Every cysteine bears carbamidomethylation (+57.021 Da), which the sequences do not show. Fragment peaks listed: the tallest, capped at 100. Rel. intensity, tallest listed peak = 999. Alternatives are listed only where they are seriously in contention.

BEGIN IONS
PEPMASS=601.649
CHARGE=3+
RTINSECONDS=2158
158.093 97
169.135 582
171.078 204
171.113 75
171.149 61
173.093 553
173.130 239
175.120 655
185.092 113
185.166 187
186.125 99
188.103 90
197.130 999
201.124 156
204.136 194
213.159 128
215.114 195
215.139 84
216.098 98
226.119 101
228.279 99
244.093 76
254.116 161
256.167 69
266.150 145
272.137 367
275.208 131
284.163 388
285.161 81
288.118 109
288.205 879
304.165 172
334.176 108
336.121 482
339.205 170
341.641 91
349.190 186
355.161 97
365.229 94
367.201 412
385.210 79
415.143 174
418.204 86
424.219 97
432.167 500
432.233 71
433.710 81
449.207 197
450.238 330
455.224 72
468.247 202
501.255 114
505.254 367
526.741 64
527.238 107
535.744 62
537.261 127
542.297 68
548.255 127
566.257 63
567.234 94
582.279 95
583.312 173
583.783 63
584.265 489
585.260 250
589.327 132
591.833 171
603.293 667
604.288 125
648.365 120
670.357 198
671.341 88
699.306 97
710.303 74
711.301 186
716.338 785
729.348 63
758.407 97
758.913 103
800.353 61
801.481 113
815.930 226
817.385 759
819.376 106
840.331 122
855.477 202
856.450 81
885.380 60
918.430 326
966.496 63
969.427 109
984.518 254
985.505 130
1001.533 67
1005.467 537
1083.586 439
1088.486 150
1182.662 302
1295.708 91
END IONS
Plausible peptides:
#1 TADGYIVVEGKHEEKK	99%
Modifications: none | Chemical formula: C79H127N21O27 | Share of listed intensity explained: 19% | Bonds covered: 9 of 15 | Observed mass: 1801.925 Da | Stretches of unproven order: T1-A2, G4-Y5, G10-K11, H12-E14
Peak annotations: {"b2+": 173.093, "y2+": 275.208, "b3+": 288.118, "y9++": 542.297, "y10-NH3++": 583.312, "y10++": 591.833, "b6-H2O+": 603.293, "y11++": 648.365, "y5+": 670.357, "y13++": 758.407, "y13++ M+1": 758.913, "y14++": 815.930, "y7+": 855.477, "y8-H2O+": 966.496, "y8+": 984.518, "y9+": 1083.586, "y10+": 1182.662}

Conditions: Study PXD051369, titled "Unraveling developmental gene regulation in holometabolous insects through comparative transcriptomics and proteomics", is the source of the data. Sample organism: Bombyx mori. Experimental condition: material: whole animal; time: egg, freshly laid (white); stage: egg. Protein digestion was performed with trypsin. How were the spectra acquired? On Orbitrap Exploris 480, using HCD.